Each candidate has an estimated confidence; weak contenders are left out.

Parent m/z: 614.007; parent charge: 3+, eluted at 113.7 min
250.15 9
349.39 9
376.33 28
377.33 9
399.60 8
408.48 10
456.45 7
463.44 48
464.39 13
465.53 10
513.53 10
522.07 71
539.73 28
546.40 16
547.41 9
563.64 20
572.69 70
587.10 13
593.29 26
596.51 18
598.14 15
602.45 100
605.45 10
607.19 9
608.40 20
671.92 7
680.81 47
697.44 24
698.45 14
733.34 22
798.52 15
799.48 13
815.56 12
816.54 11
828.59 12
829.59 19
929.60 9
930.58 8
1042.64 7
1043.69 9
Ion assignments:
* 376.33 = y1 +K[+229.1629]
* 463.44 = y2 +S
* 697.44 = y4 +SM[+15.9949]
* 349.39 = y4^2
* 798.52 = y5 +T
* 513.53 = y7^2 +NL
* 815.56 = b6
* 408.48 = b6^2
* 929.60 = b7 +N
* 1042.64 = b8 +L
* 522.07 = b8^2
* 572.69 = b9^2 +T
* 680.81 = b11-H2O^2
* 608.40 = precursor-H2O^3
* 377.33 = y1 13C
* 464.39 = y2 13C
Peptide call: [+229.1629]-NLAMGVNLTSM[+15.9949]SK[+229.1629] (99%)
Mods: a TMT 6/10/11-plex tag on the N-terminus, oxidation on M11 and a TMT 6/10/11-plex tag on K13
Chemical formula: C72[13C]8H140N18[15N]2O24S2
Monoisotopic mass: 1839.0000 Da
Bond coverage: 6 of 12
Protein match: Proliferating cell nuclear antigen (PCNA, P12004)
Position in protein: 65-77
Taxon: Homo sapiens
Residues the ladder does not order: N1-V6, S10-M11

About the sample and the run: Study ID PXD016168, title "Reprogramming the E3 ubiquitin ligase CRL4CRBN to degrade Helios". Sample organism: Homo sapiens. Recorded for this sample: run type: fraction series; strain: Jurkat; material: cells; health: T-cell acute lymphoblastic leukemia cell line; time: 4 hours; tmt channels: vehicle (DMSO) x3, ALV1 1 µM, ALV2 1 µM; fraction: 21. The digesting enzyme was trypsin. Spectra from Orbitrap Fusion Lumos, fragmentation method CID. Low-resolution MS/MS; allow 0.5 m/z on fragment masses.